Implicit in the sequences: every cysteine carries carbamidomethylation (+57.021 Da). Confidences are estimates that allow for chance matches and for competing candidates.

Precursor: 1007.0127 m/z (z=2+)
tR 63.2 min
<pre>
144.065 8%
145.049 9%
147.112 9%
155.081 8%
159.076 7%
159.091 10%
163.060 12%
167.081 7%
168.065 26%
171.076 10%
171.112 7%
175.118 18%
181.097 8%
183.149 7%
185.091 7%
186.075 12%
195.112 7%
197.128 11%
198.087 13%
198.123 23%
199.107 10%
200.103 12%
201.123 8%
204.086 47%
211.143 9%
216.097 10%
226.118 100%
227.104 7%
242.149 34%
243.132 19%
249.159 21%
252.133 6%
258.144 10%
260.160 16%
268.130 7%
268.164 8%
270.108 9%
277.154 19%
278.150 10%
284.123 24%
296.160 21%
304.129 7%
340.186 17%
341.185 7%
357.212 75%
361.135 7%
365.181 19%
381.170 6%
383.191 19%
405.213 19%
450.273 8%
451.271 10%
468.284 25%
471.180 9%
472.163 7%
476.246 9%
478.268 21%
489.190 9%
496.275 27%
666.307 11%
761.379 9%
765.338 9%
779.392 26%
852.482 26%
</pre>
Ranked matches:
* YLQASSDIPADPPTSLPQI [90%]
Modifications: none | Chemical formula: C90H141N21O31 | Explained intensity: 37% | Measured neutral mass: 2012.011 Da
Assignments: y3 at 357.212; y2-H2O at 242.149; PPTSL internal at 496.275; y8 at 852.482; PAD internal at 284.123; a2 at 249.159; PPT internal at 296.160; b3 at 405.213; PPTS internal at 383.191; y2-NH3 at 243.132; b2 at 277.154; y3-NH3 at 340.186; y2 at 260.160; PPT-H2O internal at 278.150; b7 at 765.338; b4 at 476.246; ASSD internal at 361.135

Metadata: The protease here was trypsin. Fragmentation was carried out by HCD.